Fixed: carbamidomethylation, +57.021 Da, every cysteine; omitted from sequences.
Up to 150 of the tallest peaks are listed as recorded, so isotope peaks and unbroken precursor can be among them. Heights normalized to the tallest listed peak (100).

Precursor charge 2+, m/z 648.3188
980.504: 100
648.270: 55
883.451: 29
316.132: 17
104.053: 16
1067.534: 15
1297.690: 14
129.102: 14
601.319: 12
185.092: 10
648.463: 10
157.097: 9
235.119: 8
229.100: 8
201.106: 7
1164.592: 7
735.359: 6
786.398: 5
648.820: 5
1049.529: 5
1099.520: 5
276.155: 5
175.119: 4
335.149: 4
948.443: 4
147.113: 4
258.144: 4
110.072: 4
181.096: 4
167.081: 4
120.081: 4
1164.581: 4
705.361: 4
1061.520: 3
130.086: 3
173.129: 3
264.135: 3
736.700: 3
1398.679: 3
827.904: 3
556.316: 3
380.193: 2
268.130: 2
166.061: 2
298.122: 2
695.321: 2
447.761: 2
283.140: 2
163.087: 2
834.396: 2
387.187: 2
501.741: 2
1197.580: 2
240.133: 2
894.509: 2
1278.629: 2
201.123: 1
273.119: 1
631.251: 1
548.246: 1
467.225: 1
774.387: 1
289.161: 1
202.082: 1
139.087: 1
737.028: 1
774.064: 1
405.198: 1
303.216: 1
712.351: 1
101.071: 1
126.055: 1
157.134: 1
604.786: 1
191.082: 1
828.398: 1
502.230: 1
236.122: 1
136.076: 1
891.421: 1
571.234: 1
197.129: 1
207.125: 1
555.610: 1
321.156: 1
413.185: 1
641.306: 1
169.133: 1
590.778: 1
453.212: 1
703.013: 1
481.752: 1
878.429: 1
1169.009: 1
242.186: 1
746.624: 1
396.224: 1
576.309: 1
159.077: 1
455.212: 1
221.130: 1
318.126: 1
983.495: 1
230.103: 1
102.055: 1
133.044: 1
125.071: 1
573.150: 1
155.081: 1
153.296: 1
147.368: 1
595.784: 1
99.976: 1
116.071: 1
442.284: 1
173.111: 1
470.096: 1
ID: MPSPPGQPVEEK (prob. 99%)
Elemental formula: C56H90N14O19S
Mass error: +0.2 ppm
Backbone bonds with an ion: 9 of 11
Order not shown by the fragments: G6-Q7, P8-V9
Peak identities: 980.50 y9+, 883.45 y8+, 316.13 b3+, 104.05 imm(M), 1067.53 y10+, 129.10 y1-H2O+, 601.32 y5+, 185.09 PS internal, 157.10 PS-CO internal, 229.10 b2+, 201.11 a2+, 1164.59 y11+, 786.40 y7+, 1049.53 y10-H2O+, 276.16 y2+, 147.11 y1+, 258.14 y2-H2O+, 167.08 PS-H2O internal, 130.09 y1-NH3+, 380.19 PPGQ internal, 298.12 b3-H2O+, 695.32 b7+, 283.14 PGQ internal, 387.19 y3-H2O+, 405.20 y3+, 712.35 y6-NH3+, 101.07 imm(Q), 197.13 PV internal, 413.19 b4+, 169.13 PV-CO internal, 481.75 y9-H2O++, 576.31 PPGQPV internal, 455.21 PVEE internal, 230.10 b2+ isotope, 102.06 imm(E), 155.08 PG internal

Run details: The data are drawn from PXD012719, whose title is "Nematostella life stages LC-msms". Taxonomy: Nematostella vectensis. Peptides were produced with trypsin as the protease. Instrument for these spectra: Q Exactive. Fragment peaks have been charge-reduced to 1+ wherever their charge could be determined.